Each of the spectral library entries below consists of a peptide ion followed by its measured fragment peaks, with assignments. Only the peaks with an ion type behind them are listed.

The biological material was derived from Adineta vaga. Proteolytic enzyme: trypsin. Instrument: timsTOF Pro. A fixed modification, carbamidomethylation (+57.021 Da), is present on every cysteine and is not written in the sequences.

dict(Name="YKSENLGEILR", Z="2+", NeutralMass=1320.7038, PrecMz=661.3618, mz=[275.139,292.165,379.200,401.290,414.203,508.239,570.319,587.353,652.352,700.441,707.373,735.368,814.478,921.433,925.499,943.524,1012.535,1013.525,1030.555,1034.521,1140.632,1158.652,1321.717], h=[2,8,3,4,1,3,3,23,6,6,1,2,13,1,1,13,6,3,72,1,6,29,100], annotation=["b2-NH3","b2","b3","y3","int(ENLG)","b4","y5-NH3","y5","prec-H2O++","y6","a6","b6","y7","b8","y8-H2O","y8","y9-H2O","y9-NH3","y9","b9","y10-H2O","y10","prec"])
Conf.: 0.99